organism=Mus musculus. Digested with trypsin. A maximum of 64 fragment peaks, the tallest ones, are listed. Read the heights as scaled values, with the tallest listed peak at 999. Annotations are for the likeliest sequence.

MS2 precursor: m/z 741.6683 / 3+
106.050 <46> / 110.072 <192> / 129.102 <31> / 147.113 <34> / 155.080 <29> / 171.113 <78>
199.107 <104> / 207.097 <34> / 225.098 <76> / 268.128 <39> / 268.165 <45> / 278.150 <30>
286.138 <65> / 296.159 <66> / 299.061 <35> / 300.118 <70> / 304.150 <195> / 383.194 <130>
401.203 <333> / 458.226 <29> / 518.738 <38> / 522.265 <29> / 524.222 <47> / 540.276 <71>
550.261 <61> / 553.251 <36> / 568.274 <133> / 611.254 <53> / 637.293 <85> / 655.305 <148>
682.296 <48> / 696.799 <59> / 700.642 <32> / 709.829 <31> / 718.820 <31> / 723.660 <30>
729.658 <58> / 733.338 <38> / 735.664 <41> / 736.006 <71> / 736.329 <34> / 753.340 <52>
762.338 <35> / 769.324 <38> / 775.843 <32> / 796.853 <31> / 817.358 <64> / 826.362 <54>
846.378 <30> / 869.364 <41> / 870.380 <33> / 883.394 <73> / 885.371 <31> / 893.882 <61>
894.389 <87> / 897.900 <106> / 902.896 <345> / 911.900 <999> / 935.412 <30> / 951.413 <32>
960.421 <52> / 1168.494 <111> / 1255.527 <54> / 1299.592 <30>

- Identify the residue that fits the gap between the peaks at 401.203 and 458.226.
  That is a gap of 57.023, so it matches glycine (G) (residue mass 57.021).

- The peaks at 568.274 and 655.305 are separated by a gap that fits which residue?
  Observed 87.031, residue mass 87.032, matched to serine (S).

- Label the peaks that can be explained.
  106.050 y1 | 110.072 immonium H | 155.080 internal GP | 171.113 internal PT-CO | 199.107 internal PT | 207.097 y2 | 225.098 internal HS | 278.150 internal PPT-H2O | 286.138 y3-H2O | 296.159 internal PPT | 300.118 b3-H2O | 304.150 y3 | 383.194 y4-H2O | 401.203 y4 | 458.226 y5 | 518.738 b10-H2O²⁺ | 540.276 a5 | 550.261 b5-H2O | 568.274 b5 | 637.293 b6-H2O | 655.305 b6 | 709.829 b14-H2O²⁺ | 718.820 b14²⁺ | 735.664 precursor-H2O³⁺ | 736.006 precursor-NH3³⁺ | 736.329 y16²⁺ | 753.340 b15-H2O²⁺ | 762.338 b15²⁺ | 775.843 y17-H2O²⁺ | 817.358 b16-H2O²⁺ | 826.362 b16²⁺ | 846.378 b17-NH3²⁺ | 883.394 b18²⁺ | 902.896 b19-H2O²⁺ | 911.900 b19²⁺ | 935.412 b9-H2O | 951.413 b20-H2O²⁺ | 960.421 b20²⁺ | 1299.592 b13

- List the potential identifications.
  ETSLHSPSNTSASHSQGGGPPTS (confidence 0.99)

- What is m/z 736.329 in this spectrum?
  That's y16²⁺ at m/z 736.329, in other words the last 16 residues (SNTSASHSQGGGPPTS), charge 2+.

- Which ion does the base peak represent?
  The ion b19²⁺ gives the peak at m/z 911.900; it corresponds to the first 19 residues (ETSLHSPSNTSASHSQGGG), charge 2+.

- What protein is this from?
  Synaptophysin-like protein 1 (Sypl1, O09117), residues 237 to 259.

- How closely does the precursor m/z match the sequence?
  The theoretical value, m/z 741.6685, yields a relative error of -0.2 ppm.